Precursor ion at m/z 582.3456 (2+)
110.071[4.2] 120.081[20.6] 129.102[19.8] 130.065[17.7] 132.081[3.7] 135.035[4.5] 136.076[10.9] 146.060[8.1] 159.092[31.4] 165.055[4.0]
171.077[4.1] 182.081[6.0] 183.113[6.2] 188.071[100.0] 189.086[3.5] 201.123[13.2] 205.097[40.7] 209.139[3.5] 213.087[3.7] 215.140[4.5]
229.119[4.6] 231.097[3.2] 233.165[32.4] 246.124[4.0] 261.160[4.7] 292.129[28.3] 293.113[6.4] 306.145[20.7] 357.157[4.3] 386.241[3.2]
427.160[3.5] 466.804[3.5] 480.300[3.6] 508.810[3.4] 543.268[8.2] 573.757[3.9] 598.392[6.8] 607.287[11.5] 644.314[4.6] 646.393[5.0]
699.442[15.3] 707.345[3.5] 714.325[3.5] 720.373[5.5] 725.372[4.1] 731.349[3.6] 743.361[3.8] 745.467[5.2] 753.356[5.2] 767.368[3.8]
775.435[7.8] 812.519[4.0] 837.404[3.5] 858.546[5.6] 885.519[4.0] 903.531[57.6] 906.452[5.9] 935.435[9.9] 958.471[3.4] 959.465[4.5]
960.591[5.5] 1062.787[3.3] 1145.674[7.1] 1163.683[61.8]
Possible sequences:
#1 FIKEKVLTW, secure
Modifications: none
Theoretical neutral mass: 1162.6750 Da
Precursor mass error: +1.4 ppm
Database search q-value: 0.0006
Protein match: Collagen alpha-1(XII) chain (COL12A1, Q99715)
Protein positions: 2409-2417
Marked peaks:
110.071[4.2] [?] 120.081[20.6] [immonium F] 129.102[19.8] [?] 130.065[17.7] [?] 132.081[3.7] [?] 135.035[4.5] [?] 136.076[10.9] [?] 146.060[8.1] [?] 159.092[31.4] [immonium W] 165.055[4.0] [?]
171.077[4.1] [?] 182.081[6.0] [?] 183.113[6.2] [?] 188.071[100.0] [?] 189.086[3.5] [?] 201.123[13.2] [?] 205.097[40.7] [y1] 209.139[3.5] [?] 213.087[3.7] [?] 215.140[4.5] [?]
229.119[4.6] [?] 231.097[3.2] [?] 233.165[32.4] [a2] 246.124[4.0] [?] 261.160[4.7] [b2] 292.129[28.3] [?] 293.113[6.4] [?] 306.145[20.7] [y2] 357.157[4.3] [?] 386.241[3.2] [int KEK]
427.160[3.5] [?] 466.804[3.5] [?] 480.300[3.6] [b8++] 508.810[3.4] [y8++] 543.268[8.2] [?] 573.757[3.9] [?] 598.392[6.8] [?] 607.287[11.5] [?] 644.314[4.6] [?] 646.393[5.0] [b5]
699.442[15.3] [?] 707.345[3.5] [?] 714.325[3.5] [?] 720.373[5.5] [?] 725.372[4.1] [?] 731.349[3.6] [?] 743.361[3.8] [?] 745.467[5.2] [b6] 753.356[5.2] [?] 767.368[3.8] [?]
775.435[7.8] [y6] 812.519[4.0] [?] 837.404[3.5] [?] 858.546[5.6] [b7] 885.519[4.0] [y7-H2O] 903.531[57.6] [y7] 906.452[5.9] [?] 935.435[9.9] [?] 958.471[3.4] [?] 959.465[4.5] [?]
960.591[5.5] [?] 1062.787[3.3] [?] 1145.674[7.1] [?] 1163.683[61.8] [precursor]

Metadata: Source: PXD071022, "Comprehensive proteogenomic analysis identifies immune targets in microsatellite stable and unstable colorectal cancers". The material is from Homo sapiens. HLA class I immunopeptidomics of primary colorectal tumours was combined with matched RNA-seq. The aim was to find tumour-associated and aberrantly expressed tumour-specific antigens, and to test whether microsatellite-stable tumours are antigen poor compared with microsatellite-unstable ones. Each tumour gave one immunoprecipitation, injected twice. Measurement was carried out with no protease digestion. The instrument was Orbitrap Ascend.